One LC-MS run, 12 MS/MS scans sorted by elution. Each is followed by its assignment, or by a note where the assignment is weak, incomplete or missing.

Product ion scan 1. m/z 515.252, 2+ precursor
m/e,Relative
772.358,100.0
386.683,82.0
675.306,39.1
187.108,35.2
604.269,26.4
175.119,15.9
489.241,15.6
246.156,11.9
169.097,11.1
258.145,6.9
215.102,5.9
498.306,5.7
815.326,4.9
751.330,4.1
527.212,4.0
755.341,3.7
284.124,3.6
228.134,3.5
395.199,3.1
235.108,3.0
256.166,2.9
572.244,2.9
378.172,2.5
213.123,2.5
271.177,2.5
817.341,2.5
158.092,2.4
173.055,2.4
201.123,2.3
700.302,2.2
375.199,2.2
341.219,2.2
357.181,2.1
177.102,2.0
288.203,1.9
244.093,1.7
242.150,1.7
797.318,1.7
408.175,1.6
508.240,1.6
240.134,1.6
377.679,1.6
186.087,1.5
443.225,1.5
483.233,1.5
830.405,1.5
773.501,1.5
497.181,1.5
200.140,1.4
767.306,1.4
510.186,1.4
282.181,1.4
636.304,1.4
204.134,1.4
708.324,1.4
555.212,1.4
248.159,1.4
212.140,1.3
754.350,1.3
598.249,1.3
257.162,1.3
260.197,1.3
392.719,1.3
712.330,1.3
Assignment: SGLPADNEAR (confidence 99%)
Annotation: 158.092 -> y(1)-NH3; 169.097 -> int PA; 175.119 -> y(1); 240.134 -> b(3)-H2O; 244.093 -> int NE; 246.156 -> y(2); 258.145 -> b(3); 282.181 -> int LPA; 284.124 -> int PAD; 375.199 -> y(3); 377.679 -> y(7)-H2O++; 378.172 -> y(7)-NH3++; 386.683 -> y(7)++; 443.225 -> y(8)++; 489.241 -> y(4); 527.212 -> int PADNE; 598.249 -> int PADNEA; 604.269 -> y(5); 675.306 -> y(6); 754.350 -> y(7)-H2O; 772.358 -> y(7)

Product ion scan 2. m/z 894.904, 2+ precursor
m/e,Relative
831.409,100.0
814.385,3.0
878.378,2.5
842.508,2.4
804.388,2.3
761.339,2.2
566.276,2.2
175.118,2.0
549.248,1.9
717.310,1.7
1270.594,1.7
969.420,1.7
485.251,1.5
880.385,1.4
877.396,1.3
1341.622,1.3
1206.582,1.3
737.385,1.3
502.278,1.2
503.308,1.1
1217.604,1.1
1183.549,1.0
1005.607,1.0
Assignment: ATQM(ox)ASTLNM(ox)SNFANR (confidence 90%)
Annotation: 175.118 -> y(1); 969.420 -> y(8); 1183.549 -> y(10); 1206.582 -> y(11)-CH4SO; 1270.594 -> y(11); 1341.622 -> y(12)

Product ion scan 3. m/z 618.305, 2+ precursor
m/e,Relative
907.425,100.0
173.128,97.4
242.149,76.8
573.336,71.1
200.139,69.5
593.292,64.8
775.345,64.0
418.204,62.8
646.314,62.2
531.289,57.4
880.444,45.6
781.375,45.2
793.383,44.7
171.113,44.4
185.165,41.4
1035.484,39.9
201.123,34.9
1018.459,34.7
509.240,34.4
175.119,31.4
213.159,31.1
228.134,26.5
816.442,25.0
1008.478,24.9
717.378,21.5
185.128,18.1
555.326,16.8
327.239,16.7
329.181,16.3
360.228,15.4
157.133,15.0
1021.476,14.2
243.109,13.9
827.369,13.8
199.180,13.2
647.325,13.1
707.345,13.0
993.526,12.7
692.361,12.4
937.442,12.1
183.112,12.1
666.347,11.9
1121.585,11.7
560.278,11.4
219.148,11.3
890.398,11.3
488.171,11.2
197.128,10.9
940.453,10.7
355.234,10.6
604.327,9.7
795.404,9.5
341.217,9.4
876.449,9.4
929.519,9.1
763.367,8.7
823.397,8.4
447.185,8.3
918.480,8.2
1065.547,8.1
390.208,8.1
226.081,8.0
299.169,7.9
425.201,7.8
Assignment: SLQNFDIGGER (confidence 99%)
Annotation: 173.128 -> a(2); 175.119 -> y(1); 183.112 -> b(2)-H2O; 201.123 -> b(2); 329.181 -> b(3); 418.204 -> y(4); 509.240 -> y(9)-H2O++; 531.289 -> y(5); 646.314 -> y(6); 793.383 -> y(7); 890.398 -> y(8)-NH3; 907.425 -> y(8); 1018.459 -> y(9)-NH3; 1035.484 -> y(9)
Probably co-isolated: NIANMVPAYDK, charge 2, m/z 618.31; its peaks: 228.134 -> b(2); 299.169 -> b(3); 425.201 -> y(3); 593.292 -> y(5); 692.361 -> y(6); 823.397 -> y(7); 937.442 -> y(8); 1008.478 -> y(9)

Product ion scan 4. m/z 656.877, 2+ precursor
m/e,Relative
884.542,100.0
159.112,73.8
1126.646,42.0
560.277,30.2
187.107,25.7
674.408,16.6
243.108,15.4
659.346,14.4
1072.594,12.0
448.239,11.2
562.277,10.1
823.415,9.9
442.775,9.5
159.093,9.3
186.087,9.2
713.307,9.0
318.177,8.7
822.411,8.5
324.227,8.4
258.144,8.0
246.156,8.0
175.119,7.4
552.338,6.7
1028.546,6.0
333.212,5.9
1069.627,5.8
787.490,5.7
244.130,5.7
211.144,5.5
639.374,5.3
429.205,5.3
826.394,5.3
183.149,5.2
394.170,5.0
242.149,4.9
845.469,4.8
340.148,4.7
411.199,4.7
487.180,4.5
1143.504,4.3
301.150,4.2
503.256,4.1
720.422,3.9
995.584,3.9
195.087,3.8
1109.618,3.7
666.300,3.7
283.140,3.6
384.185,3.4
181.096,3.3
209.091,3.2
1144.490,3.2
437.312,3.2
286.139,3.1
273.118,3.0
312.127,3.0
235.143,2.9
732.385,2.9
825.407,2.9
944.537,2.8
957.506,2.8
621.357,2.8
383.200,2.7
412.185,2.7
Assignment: SVGGQPIIIDSVK (confidence 99%)
Annotation: 159.112 -> a(2); 183.149 -> int PI-CO; 186.087 -> int GQ; 187.107 -> b(2); 211.144 -> int PI; 243.108 -> int GGQ; 244.130 -> b(3); 283.140 -> b(4)-H2O; 301.150 -> b(4); 324.227 -> int PII; 333.212 -> y(3); 411.199 -> b(5)-H2O; 412.185 -> b(5)-NH3; 429.205 -> b(5); 437.312 -> int PIII; 442.775 -> y(8)++; 448.239 -> y(4); 552.338 -> int PIIID; 639.374 -> int PIIIDS; 674.408 -> y(6); 787.490 -> y(7); 884.542 -> y(8); 1069.627 -> y(10); 1109.618 -> y(11)-NH3; 1126.646 -> y(11)
Probably co-isolated: IQGAVLNTIAEGK, charge 2, m/z 657.37; its peaks: 242.149 -> b(2); 732.385 -> y(7); 845.469 -> y(8); 944.537 -> y(9); 1072.594 -> y(11)

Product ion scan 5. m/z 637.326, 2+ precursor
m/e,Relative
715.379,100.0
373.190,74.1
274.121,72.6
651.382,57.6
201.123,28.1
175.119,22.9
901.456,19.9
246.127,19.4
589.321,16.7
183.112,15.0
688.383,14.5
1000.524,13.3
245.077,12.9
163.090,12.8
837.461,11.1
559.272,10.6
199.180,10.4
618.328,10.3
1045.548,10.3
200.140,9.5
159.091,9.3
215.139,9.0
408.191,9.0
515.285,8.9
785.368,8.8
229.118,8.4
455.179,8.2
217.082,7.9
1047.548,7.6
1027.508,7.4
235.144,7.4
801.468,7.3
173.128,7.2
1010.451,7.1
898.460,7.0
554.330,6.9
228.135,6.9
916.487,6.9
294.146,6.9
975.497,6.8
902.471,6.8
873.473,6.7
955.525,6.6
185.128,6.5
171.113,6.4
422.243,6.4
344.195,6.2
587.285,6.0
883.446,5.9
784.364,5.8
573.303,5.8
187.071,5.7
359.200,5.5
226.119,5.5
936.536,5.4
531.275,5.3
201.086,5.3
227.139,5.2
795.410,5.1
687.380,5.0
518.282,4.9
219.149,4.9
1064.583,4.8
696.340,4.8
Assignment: EVEDLVALEEK (confidence 80%); alternatively something else (confidence 20%)
Annotation: 201.123 -> a(2); 229.118 -> b(2); 455.179 -> b(4)-H2O; 518.282 -> y(4); 589.321 -> y(5); 688.383 -> y(6); 801.468 -> y(7); 916.487 -> y(8); 1045.548 -> y(9)

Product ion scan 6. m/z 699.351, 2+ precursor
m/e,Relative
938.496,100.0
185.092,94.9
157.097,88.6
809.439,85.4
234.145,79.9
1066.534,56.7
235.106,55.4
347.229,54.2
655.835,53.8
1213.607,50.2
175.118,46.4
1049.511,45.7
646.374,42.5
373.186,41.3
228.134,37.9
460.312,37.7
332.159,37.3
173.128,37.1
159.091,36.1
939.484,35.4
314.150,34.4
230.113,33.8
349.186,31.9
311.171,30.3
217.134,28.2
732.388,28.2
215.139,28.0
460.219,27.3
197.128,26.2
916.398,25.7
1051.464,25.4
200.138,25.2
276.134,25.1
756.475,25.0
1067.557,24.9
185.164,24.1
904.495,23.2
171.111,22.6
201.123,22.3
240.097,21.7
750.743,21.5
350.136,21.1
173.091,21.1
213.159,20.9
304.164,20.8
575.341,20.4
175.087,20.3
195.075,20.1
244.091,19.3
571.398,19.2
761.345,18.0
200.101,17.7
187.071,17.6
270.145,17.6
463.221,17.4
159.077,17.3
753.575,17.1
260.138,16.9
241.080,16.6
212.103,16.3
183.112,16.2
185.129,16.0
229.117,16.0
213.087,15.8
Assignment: not identified

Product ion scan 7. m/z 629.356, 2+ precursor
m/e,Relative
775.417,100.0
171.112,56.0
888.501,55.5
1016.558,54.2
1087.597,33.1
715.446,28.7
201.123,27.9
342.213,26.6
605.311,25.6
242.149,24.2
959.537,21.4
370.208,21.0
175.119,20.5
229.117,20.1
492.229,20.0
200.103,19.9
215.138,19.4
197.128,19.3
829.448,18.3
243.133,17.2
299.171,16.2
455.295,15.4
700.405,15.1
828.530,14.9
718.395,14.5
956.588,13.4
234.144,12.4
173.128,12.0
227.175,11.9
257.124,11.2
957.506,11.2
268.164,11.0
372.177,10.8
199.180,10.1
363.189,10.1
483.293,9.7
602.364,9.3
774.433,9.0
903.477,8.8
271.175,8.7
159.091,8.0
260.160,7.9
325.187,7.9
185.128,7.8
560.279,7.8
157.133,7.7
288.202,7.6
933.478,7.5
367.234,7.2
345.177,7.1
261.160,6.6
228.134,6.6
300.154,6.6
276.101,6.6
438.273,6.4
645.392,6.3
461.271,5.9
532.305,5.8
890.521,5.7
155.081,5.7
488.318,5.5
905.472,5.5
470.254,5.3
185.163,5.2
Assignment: unassigned

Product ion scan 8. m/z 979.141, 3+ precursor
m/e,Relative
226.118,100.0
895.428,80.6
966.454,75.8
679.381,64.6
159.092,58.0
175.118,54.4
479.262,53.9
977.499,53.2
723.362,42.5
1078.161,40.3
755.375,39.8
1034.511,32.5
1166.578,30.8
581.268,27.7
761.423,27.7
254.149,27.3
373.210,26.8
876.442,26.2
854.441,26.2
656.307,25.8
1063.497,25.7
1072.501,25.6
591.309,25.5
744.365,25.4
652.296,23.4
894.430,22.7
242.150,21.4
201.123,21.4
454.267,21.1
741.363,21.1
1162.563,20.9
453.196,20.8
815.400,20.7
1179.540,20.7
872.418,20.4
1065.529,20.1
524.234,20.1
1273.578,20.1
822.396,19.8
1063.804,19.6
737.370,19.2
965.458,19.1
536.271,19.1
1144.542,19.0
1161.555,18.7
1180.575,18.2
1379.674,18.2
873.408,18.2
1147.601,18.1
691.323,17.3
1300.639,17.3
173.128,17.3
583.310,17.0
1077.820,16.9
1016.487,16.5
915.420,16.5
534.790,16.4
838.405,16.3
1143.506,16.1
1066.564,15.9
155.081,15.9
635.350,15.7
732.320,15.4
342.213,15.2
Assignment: no confident match

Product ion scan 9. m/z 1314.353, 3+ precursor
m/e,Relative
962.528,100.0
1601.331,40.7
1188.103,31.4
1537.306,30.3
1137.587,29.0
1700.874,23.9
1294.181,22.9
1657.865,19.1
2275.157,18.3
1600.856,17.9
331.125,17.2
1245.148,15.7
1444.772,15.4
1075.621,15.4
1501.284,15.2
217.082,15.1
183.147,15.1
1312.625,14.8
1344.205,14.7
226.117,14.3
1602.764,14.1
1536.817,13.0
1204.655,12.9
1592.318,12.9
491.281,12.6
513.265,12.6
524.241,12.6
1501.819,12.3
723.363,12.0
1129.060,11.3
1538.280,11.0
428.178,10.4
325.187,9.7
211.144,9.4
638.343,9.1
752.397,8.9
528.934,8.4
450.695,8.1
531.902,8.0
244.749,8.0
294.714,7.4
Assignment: SENPISLQADSLVVLTPDQDKEATSNLLPINFSGLSK (confidence 90%)
Annotation: 183.147 -> int PI-CO; 211.144 -> int PI; 217.082 -> b(2); 325.187 -> int NPI; 331.125 -> b(3); 428.178 -> b(4); 491.281 -> y(5); 524.241 -> b(5)-NH3; 638.343 -> y(6); 723.363 -> b(7)-H2O; 752.397 -> y(7); 962.528 -> y(9); 1075.621 -> y(10); 1129.060 -> y(21)-NH3++; 1137.587 -> y(21)++; 1188.103 -> y(22)++; 1294.181 -> y(24)++; 1501.284 -> y(28)++; 1536.817 -> y(29)++; 1537.306 -> y(29)++ M+1; 1592.318 -> y(30)-NH3++; 1600.856 -> y(30)++; 1700.874 -> y(32)++

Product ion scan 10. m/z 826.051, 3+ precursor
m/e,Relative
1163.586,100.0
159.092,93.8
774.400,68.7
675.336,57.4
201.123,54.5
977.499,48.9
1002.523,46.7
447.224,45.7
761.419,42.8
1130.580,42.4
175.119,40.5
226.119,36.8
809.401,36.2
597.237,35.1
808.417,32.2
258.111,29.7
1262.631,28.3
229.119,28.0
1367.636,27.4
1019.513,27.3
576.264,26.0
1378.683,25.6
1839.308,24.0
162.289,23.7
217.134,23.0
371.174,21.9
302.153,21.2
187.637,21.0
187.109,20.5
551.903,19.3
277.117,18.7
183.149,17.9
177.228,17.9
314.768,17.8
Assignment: DGYNFVYPFGWQEVVVEGQDK (confidence 90%)
Annotation: 159.092 -> immonium W; 302.153 -> int PFG; 447.224 -> y(4); 576.264 -> y(5); 597.237 -> b(5); 675.336 -> y(6); 774.400 -> y(7); 809.401 -> y(14)++; 1002.523 -> y(9); 1130.580 -> y(10)

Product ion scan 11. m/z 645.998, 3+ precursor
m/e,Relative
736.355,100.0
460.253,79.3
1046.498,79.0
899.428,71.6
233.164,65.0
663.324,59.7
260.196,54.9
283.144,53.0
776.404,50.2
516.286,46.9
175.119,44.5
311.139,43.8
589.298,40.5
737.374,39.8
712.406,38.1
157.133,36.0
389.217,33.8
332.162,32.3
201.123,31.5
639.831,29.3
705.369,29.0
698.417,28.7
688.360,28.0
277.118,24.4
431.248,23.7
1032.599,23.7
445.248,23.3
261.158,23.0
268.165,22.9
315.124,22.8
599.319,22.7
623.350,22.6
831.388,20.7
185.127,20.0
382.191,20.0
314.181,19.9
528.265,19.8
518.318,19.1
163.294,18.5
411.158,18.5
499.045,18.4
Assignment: no confident match
Several fragments fit a peptide of similar m/z: LAM(ox)LAM(ox)LIFYFEAGQGK, charge 3, m/z 645.66; its peaks: 185.127 -> b(2); 332.162 -> b(3); 389.217 -> y(4); 445.248 -> b(4); 460.253 -> y(5); 516.286 -> b(5); 589.298 -> y(6); 663.324 -> b(6); 776.404 -> b(7); 899.428 -> y(8); 1046.498 -> y(9)

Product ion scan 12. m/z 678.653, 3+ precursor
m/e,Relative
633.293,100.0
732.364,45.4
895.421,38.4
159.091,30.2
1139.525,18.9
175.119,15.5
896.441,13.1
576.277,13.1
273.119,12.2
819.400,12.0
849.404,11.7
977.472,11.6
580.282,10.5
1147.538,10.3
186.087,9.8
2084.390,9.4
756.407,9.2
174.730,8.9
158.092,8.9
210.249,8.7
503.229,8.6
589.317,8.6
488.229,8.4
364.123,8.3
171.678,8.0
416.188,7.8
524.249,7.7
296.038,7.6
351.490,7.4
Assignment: unidentified

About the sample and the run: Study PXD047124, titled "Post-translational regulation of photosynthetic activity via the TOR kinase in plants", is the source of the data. Origin (species): Nicotiana benthamiana. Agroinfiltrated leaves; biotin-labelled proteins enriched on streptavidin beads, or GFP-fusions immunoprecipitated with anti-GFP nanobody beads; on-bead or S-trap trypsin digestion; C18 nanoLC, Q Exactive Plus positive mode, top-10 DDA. Experimental condition: material: leaf; treatment: biotin labelling; time: 30 min; extract: streptavidin enrichment of biotinylated proteins. Cleavage enzyme: trypsin. Note that fragmentation was by HCD.